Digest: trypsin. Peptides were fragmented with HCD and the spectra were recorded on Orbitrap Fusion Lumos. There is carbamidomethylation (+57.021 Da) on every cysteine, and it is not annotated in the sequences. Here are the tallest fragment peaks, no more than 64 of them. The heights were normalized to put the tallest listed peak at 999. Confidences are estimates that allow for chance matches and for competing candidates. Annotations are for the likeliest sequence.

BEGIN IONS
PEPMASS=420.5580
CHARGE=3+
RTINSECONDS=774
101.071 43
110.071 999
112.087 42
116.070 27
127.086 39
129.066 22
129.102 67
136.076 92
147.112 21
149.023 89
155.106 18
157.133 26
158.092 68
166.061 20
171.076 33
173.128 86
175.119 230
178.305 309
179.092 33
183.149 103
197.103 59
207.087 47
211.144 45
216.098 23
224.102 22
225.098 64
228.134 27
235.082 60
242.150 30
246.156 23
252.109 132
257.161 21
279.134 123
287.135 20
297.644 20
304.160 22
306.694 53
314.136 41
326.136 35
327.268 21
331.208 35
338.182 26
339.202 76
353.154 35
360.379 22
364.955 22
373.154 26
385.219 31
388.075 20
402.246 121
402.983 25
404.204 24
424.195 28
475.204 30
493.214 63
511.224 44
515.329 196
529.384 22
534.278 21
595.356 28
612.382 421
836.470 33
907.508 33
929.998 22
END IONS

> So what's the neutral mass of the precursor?
Mass (neutral) 1258.652 Da, computed as (m/z − 1.00728) × 3.

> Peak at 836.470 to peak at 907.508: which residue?
Delta = 71.038; match: alanine (A) (residue mass 71.037).

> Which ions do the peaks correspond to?
175.119,y1 +R
402.246,y3 +QV
515.329,y4 +L
612.382,y5 +P
306.694,y5 2+
836.470,y7 +SH
907.508,y8 +A
252.109,b2 +HN
353.154,b3 +T
424.195,b4 +A
511.224,b5 +S
158.092,y1-NH3
257.161,y2-NH3
385.219,y3-NH3
595.356,y5-NH3
235.082,b2-NH3
493.214,b5-H2O
183.149,int PL-CO
197.103,int SH-CO
207.087,int SH-H2O
211.144,int PL
216.098,int NT
225.098,int SH
228.134,int QV
242.150,int LQ
287.135,int NTA
339.202,int PLQ
101.071,imm(Q)
110.071,imm(H)
112.087,imm(R-NH3)

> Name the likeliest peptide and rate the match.
HNTASHPLQVR - near certain

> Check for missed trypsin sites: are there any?
Missed cleavages: none.

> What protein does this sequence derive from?
Uncharacterized protein (O3P69_018790, A0AAW0SRS4), residues 61 to 71.

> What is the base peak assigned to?
The ion imm(H) accounts for m/z 110.071: the immonium ion of histidine.